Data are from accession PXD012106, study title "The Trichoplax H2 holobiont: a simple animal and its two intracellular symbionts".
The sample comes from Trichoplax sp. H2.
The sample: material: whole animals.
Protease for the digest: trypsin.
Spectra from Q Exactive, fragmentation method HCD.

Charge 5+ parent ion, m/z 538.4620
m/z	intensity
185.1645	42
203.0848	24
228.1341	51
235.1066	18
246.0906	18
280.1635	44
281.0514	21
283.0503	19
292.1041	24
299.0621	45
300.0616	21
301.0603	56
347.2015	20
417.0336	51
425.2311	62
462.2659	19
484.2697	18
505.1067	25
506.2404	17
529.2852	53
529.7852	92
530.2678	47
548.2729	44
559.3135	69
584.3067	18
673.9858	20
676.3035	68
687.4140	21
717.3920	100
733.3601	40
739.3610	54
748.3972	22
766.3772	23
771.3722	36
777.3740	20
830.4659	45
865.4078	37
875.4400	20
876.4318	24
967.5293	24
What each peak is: 462.2659 -> y4; 559.3135 -> y5; 280.1635 -> y5++; 717.3920 -> y7; 830.4659 -> y8; 967.5293 -> y9; 484.2697 -> y9++; 876.4318 -> y17++; 228.1341 -> b3
Best hit: GVAM[Oxidation]NPVDHPHGGGNHQHIGTPSTVR, probability 0.90
Formula: C112H174N40O36S
Theoretical neutral mass: 2687.2735 Da
Intensity explained: 27%
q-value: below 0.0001
Neutral mass: 2687.274 Da
Order not fixed by the main ion series: G1-A3, M4-H9, P10-Q17, G20-T21, S23-R26